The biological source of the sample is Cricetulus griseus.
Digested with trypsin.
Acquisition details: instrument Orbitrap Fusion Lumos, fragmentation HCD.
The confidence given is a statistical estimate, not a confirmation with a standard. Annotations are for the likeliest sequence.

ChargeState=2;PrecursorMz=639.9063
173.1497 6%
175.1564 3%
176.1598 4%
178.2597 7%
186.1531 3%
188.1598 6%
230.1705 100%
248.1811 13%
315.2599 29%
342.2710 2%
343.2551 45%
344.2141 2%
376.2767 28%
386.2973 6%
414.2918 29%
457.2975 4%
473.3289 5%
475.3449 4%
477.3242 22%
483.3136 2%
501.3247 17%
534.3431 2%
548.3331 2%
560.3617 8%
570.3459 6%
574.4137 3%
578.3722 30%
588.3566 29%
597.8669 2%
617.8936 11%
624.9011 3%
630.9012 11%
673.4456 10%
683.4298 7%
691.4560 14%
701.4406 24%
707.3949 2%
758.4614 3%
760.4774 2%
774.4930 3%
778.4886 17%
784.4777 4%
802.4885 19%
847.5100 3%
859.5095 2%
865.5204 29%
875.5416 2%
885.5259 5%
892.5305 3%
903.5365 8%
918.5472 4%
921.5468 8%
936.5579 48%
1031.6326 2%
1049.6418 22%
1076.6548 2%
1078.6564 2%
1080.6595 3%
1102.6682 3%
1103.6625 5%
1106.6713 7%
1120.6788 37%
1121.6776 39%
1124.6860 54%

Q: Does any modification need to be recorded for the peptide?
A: Yes, modified as follows: a TMT 6/10/11-plex tag on the N-terminus and a TMT 6/10/11-plex tag on K8.

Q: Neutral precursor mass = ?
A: Mass (neutral) 1277.798 Da, computed as (m/z − 1.00728) × 2.

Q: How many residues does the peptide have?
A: Residues: 8.

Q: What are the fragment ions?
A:
- y1, 376.28
- y2, 477.32
- y3, 578.37
- y4, 691.46
- y5, 778.49
- y6, 865.52
- y7, 936.56
- b1, 343.26
- b2, 414.29
- b3, 501.32
- b4, 588.36
- b5, 701.44
- b6, 802.49
- b7, 903.54
- y3-18, 560.36
- y4-18, 673.45
- y5-18, 760.48
- y6-18, 847.51
- y7-18, 918.55
- b3-18, 483.31
- b4-18, 570.35
- b5-18, 683.43
- b6-18, 784.48
- b7-18, 885.53
- a1, 315.26
- a2, 386.30
- a3, 473.33
- a6, 774.49
- a7, 875.54
- precursor-18^2+, 630.90
- cleaved tag, 230.17

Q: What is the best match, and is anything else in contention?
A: [TMT6plex]-LASSLTTK[TMT6plex]
How sure: very strong, 99%
Competing matches: none

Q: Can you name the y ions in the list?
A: y1, y2, y3, y4, y5, y6 and y7.

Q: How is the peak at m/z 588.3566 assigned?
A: m/z 588.3566 is assigned as b4, that is, the first 4 residues (LASS), charge 1+.